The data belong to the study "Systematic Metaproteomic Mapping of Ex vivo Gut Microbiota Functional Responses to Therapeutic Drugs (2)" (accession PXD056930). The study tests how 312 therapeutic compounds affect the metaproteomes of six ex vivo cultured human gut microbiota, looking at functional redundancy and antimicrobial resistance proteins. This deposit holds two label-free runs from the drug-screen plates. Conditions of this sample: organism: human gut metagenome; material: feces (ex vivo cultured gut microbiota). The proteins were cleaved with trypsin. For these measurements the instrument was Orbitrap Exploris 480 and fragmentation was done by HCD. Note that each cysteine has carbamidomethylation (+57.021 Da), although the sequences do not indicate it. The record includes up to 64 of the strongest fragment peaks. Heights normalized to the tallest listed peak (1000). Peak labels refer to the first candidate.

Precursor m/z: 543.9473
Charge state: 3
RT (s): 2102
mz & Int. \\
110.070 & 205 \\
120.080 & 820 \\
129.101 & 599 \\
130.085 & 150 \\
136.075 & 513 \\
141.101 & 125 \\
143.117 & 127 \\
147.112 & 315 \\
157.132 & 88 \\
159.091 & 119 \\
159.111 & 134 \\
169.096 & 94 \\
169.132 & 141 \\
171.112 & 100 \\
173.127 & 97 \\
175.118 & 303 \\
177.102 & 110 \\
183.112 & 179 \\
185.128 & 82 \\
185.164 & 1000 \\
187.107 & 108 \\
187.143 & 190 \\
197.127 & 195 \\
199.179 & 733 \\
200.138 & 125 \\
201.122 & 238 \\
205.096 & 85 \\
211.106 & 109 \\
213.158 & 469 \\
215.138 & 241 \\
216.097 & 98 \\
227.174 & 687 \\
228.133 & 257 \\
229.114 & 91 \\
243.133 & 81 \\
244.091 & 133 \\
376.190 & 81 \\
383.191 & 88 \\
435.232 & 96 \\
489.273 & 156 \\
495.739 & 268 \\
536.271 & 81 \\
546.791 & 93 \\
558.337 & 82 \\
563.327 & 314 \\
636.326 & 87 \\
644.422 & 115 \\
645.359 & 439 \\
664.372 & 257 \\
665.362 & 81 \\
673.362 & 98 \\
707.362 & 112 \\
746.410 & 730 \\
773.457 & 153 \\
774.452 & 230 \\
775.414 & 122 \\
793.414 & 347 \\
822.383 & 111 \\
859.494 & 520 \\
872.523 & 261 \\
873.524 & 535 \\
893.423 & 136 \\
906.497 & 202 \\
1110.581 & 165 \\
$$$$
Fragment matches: 147.112 = y1, 563.327 = y4, 664.372 = y5, 793.414 = y6, 906.497 = y7, 1110.581 = y9, 228.133 = b2, 129.101 = y1-18, 130.085 = y1-17, 546.791 = y9-18^2, 211.106 = b2-17, 200.138 = a2, 120.080 = imm(F), 136.075 = imm(Y)
Plausible peptides:
#1 LNEYGFLETPYRK	99%
Modified residues: none; Formula: C76H112N18O22; Intensity explained: 28%; Stretches of unproven order: L1-N2, E3-Y4, G5-F6, P10-R12